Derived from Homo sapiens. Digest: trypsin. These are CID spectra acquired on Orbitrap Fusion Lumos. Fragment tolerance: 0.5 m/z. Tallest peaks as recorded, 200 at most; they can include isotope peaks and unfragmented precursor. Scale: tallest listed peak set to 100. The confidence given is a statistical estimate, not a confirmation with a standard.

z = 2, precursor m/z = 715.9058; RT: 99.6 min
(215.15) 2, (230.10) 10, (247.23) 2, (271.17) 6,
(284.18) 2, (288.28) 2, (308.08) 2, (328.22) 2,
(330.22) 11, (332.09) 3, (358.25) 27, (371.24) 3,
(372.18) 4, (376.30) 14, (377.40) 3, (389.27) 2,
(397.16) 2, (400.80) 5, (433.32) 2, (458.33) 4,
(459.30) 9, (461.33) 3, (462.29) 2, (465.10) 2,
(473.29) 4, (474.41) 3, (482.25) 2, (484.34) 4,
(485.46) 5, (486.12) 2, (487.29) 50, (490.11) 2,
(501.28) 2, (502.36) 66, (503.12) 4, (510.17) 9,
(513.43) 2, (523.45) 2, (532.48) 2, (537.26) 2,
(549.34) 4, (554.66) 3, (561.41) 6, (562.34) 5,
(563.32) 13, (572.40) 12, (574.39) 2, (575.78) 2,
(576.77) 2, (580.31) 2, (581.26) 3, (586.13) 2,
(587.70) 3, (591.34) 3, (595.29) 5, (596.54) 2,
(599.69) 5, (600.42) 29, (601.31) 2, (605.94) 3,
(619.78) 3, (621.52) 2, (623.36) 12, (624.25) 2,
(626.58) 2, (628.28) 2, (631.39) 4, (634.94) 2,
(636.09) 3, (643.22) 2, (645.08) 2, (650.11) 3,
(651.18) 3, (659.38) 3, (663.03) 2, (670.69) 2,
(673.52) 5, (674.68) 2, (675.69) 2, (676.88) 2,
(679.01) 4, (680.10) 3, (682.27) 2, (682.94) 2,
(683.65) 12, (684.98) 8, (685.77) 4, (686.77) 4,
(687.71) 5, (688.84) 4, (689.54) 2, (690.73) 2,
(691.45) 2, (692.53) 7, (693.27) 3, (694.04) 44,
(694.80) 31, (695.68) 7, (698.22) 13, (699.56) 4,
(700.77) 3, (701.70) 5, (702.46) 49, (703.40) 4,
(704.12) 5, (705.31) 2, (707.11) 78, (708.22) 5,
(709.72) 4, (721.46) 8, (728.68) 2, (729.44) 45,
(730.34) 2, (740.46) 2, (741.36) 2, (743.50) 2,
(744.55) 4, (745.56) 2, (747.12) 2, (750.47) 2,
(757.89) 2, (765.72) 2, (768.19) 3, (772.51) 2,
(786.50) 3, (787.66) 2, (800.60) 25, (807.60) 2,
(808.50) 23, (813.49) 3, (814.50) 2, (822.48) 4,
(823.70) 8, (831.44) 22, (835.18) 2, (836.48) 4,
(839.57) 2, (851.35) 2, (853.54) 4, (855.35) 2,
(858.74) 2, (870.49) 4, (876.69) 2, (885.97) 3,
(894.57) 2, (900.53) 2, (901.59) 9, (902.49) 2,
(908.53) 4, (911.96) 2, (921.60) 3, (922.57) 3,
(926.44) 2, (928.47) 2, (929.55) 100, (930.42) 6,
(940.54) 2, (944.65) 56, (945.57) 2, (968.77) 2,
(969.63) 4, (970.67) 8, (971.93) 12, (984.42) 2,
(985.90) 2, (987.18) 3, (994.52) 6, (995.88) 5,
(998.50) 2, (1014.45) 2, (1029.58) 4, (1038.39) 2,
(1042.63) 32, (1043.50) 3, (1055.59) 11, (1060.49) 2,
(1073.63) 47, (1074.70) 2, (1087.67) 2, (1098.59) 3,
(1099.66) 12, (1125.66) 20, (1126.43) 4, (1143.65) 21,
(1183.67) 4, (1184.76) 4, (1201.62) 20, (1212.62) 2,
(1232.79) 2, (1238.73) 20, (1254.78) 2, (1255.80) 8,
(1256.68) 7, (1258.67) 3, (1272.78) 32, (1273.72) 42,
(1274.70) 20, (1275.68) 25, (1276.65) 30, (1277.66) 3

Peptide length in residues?
Length: 10 residues.

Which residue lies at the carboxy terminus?
Arginine, symbol R.

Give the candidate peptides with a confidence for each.
[+229.1629]-QELEAELTLR
Confidence in the match: confident, 99%

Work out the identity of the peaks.
929.55: b6+; 707.11: precursor-H2O++; 502.36: y4+; 944.65: y8+; 487.29: b2+; 702.46: y6+; 1073.63: y9+; 729.44: b4+; 1042.63: b7+; 600.42: b3+; 358.25: b1+; 800.60: b5+; 831.44: y7+; 1143.65: b8+; 1125.66: b8-H2O+; 1238.73: b9-H2O+; 572.40: a3+; 330.22: a1+; 1055.59: y9-H2O+; 459.30: a2+; 930.42: b6+ iso1; 631.39: y5+; 484.34: y4-H2O+; 703.40: y6+ iso1; 813.49: y7-H2O+; 371.24: y3-H2O+; 1043.50: b7+ iso1; 288.28: y2+; 389.27: y3+; 1074.70: y9+ iso1; 730.34: b4+ iso1; 945.57: y8+ iso1; 601.31: b3+ iso1